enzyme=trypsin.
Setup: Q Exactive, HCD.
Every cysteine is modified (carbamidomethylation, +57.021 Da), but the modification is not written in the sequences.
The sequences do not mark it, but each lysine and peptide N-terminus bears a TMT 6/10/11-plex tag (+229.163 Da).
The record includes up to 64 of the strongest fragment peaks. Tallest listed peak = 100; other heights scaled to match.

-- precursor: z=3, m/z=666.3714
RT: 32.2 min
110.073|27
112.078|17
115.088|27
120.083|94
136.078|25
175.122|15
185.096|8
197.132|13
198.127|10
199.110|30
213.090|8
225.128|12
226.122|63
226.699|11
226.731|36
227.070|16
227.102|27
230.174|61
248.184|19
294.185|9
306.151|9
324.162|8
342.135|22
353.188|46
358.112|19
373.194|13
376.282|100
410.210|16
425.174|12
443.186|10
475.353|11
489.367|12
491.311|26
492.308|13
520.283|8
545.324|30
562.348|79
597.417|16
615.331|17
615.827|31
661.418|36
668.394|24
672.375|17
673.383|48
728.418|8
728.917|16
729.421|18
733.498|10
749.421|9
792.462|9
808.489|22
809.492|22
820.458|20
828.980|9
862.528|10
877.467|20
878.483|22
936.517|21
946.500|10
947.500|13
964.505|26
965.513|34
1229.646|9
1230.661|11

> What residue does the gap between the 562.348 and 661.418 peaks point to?
The residue matching the gap of 99.070 is valine (V), residue mass 99.068.

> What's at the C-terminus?
Lysine (K).

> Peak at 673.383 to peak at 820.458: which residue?
Delta = 147.075; match: phenylalanine (F) (residue mass 147.068).

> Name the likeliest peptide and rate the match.
SLDQFGSPQFVADK
Confidence: firm

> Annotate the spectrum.
120.08 (immonium F), 230.17 (cleaved tag), 373.19 (internal PQF), 376.28 (y1), 491.31 (y2), 492.31 (y2 M+1), 545.32 (b3), 562.35 (y3), 661.42 (y4), 673.38 (b4), 792.46 (a5), 808.49 (y5), 809.49 (y5 M+1), 820.46 (b5), 936.52 (a7), 946.50 (b7-H2O), 964.51 (b7)

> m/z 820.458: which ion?
Ion b5 is the peak at m/z 820.458: the first 5 residues (SLDQF), charge 1+.

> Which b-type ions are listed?
b3, b4, b5 and b7.